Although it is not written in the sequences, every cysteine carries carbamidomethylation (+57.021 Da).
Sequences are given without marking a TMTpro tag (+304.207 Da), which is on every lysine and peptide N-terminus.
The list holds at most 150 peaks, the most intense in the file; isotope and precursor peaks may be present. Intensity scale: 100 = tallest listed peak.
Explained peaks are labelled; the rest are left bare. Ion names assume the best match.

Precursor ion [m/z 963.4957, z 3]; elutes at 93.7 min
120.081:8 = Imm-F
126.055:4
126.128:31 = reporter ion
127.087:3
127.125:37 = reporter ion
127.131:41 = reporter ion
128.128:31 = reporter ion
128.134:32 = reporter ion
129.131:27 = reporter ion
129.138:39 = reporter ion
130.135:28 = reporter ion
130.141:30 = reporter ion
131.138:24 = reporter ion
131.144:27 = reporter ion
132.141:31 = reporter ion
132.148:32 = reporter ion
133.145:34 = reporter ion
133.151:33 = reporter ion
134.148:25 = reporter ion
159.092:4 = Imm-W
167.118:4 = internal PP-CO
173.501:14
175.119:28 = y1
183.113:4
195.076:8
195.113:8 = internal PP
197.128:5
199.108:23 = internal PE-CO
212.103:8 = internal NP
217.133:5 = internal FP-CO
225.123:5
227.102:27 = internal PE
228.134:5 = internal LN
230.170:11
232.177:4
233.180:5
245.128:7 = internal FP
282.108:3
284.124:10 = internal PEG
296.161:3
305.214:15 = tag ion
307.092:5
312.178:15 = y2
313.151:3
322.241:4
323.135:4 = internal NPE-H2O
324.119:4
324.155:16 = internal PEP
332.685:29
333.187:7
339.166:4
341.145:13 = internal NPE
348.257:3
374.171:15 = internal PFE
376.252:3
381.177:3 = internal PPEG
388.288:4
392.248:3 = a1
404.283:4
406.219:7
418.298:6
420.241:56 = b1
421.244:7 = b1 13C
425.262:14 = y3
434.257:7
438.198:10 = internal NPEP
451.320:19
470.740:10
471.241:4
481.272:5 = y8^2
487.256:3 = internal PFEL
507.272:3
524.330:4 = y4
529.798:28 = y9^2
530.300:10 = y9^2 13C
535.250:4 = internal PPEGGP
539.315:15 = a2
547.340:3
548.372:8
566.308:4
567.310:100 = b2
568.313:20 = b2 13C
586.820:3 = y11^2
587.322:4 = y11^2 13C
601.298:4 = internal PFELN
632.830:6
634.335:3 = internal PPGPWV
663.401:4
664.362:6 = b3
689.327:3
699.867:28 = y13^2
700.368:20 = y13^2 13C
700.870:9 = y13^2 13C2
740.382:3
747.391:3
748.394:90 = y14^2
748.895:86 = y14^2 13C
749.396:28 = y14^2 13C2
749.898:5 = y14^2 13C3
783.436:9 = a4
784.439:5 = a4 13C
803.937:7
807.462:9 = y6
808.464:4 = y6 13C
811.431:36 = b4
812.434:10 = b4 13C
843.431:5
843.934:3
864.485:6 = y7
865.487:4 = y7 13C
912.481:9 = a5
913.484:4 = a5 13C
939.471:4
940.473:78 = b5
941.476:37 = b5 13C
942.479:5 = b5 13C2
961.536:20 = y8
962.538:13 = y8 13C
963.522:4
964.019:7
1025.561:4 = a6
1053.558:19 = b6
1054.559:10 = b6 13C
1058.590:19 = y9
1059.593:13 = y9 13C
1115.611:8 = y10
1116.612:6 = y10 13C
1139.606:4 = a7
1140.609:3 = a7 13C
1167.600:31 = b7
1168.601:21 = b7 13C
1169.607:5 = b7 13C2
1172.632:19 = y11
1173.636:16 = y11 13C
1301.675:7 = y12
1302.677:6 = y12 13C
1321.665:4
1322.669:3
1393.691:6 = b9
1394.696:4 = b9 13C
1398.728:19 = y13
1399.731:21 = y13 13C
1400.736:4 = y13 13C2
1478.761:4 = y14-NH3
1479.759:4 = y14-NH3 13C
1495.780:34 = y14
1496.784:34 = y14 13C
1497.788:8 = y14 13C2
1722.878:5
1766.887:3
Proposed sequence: DFPFELNPEPPEGGPPGPWVLHR (99%)
Modified residues: only the fixed ones
Theoretical neutral mass: 2887.4618 Da
Precursor error: +1.2 ppm
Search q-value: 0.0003
Source protein: N-terminal kinase-like protein (Scyl1, Q5M9F8)
Taxon: Rattus norvegicus

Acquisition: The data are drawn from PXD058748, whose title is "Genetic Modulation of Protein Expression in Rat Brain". The origin of the sample is Rattus norvegicus. Experimental condition: material: whole brain. The digestion used trypsin. The instrument was Orbitrap Fusion, and the fragmentation method was HCD.